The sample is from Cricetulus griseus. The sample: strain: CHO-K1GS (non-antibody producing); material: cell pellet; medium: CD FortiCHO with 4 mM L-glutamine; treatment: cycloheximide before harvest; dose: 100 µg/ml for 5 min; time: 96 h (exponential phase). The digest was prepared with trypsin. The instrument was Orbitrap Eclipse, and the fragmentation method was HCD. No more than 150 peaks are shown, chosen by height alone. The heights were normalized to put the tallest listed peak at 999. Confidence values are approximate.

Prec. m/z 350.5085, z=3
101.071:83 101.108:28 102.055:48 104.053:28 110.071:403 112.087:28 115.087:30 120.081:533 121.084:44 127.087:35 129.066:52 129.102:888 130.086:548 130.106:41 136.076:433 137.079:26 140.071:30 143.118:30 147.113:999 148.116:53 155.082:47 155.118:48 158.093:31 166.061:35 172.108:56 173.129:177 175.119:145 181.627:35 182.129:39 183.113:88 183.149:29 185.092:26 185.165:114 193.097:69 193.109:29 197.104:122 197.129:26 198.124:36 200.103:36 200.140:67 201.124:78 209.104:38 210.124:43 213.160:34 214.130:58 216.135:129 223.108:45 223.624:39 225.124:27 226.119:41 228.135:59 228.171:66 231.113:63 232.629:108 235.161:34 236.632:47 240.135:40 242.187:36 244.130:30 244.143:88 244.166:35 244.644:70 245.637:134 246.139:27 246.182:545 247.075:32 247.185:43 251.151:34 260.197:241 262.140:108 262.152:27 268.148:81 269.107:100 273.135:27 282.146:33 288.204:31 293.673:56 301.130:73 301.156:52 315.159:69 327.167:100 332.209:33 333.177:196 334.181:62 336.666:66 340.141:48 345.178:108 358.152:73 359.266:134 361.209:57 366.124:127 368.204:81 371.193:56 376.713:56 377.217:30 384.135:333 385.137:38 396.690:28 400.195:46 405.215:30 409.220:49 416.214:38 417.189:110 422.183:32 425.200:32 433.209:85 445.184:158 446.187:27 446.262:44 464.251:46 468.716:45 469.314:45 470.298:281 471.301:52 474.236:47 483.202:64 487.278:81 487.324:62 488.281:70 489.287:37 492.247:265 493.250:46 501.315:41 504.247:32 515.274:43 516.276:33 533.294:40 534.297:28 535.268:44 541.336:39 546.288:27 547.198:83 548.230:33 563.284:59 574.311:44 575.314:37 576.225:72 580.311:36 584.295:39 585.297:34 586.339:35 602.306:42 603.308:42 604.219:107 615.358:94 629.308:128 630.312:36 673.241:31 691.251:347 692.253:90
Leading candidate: LSGYHMDVK (confident, 99%)
Modified residues: none; Calculated mass: 1048.5012 Da; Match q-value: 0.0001; Measured neutral mass: 1048.504 Da; Order not shown by the fragments: none
Fragment assignments:
- immonium K, 101.108
- immonium M, 104.053
- immonium H, 110.071
- y1-H2O, 129.102
- y1-NH3, 130.086
- y1-H2O iso1, 130.106
- immonium Y, 136.076
- immonium Y iso1, 137.079
- y1, 147.113
- y1 iso1, 148.116
- a2, 173.129
- b2-H2O, 183.113
- b2, 201.124
- y2-H2O, 228.171
- b3-H2O, 240.135
- y2, 246.182
- y2 iso1, 247.185
- y5²⁺, 315.159
- internal-GYH, 358.152
- y3, 361.209
- internal-HMD, 384.135
- internal-HMD iso1, 385.137
- y6²⁺, 396.690
- y7²⁺, 425.200
- internal-SGYH, 445.184
- internal-SGYH iso1, 446.187
- y8²⁺, 468.716
- y4-H2O, 474.236
- internal-HMDV, 483.202
- y4, 492.247
- y4 iso1, 493.250
- internal-YHMD, 547.198
- y5, 629.308
- y5 iso1, 630.312
Probably mixed in: SKEFAQVIK (3+), giving b2 216.135, y2 260.197, b3 345.178, y3 359.266, y4 487.324, b5 563.284